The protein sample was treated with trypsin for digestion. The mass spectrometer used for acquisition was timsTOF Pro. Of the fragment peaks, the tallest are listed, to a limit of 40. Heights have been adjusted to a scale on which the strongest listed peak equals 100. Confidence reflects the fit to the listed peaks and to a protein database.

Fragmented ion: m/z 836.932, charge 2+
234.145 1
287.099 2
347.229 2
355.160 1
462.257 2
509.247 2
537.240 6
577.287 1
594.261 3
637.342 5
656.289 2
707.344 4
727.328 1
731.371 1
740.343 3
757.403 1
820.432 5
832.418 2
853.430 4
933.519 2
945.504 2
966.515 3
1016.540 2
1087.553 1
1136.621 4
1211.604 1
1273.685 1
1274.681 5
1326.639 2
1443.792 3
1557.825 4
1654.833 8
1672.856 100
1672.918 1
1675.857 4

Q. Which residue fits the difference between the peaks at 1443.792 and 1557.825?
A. The gap amounts to 114.033; the matching residue is asparagine (N) at residue mass 114.043.

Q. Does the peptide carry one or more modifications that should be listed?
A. No reportable modification.

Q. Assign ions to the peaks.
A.
234.145,y(2) +SK
347.229,y(3) +L
462.257,y(4) +D
577.287,y(5) +D
740.343,y(6) +Y
853.430,y(7) +I
966.515,y(8) +I
1136.621,y(10) +GL
1273.685,y(11) +H
637.342,y(11)²⁺
1443.792,y(13) +GL
1557.825,y(14) +N
287.099,b(3) +DNG
537.240,b(5) +LH
594.261,b(6) +G
707.344,b(7) +L
820.432,b(8) +I
933.519,b(9) +I
1211.604,b(11) +YD
1326.639,b(12) +D
509.247,a(5)
1672.856,p

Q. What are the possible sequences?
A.
* DNGLHGLIIYDDLSK (confidence 0.99)
Another precursor seems to contribute: DPAATEAALTALEDGAR/2 at m/z 836.41, with b(4) 355.160, b(7) 656.289, b(8) 727.328, y(7) 731.371, y(8) 832.418, y(9) 945.504, y(10) 1016.540